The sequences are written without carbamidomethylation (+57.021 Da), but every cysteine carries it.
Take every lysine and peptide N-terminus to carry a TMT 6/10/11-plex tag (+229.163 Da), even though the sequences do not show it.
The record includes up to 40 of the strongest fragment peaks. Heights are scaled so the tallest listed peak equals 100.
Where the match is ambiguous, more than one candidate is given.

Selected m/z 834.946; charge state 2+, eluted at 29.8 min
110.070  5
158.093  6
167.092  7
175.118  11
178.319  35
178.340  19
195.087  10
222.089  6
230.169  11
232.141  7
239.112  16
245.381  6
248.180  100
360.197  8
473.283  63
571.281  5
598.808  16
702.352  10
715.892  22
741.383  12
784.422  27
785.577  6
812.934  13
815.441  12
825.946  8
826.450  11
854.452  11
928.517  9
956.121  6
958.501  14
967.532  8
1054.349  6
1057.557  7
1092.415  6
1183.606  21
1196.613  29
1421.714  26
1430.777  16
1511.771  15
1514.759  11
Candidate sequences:
1. THGSEIINDLQGR (confidence 99%)
Calculated mass: 1667.8794 Da | Share of listed intensity explained: 45% | Bond coverage: 8 of 12 | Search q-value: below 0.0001 | Protein: Rho-associated protein kinase 2 (ROCK2, O75116) | Species: Homo sapiens | Measured neutral mass: 1667.877 Da | Order taken from the database: T1-S4, N8-D9
Explained peaks:
y4: 473.283
b9: 1196.613
y11-H2O: 1183.606
b9²⁺: 598.808
b5: 741.383
y7: 815.441
y1: 175.118
b6: 854.452
intact tag: 230.169
parent-NH3²⁺: 826.450
internal HG: 195.087
y6: 702.352
y8: 928.517
b7: 967.532
parent-H2O²⁺: 825.946
y3: 360.197
internal HG-CO: 167.092
y9: 1057.557
y2: 232.141
y1-NH3: 158.093
y5-NH3: 571.281
imm(H): 110.070

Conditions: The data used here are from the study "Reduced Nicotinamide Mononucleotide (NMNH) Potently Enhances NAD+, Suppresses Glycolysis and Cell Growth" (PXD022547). Sample species: Homo sapiens. Experimental condition: material: cultured cells. The protein sample was treated with trypsin for digestion. Mass spectrometer: Orbitrap Fusion Lumos. Fragmentation method: HCD.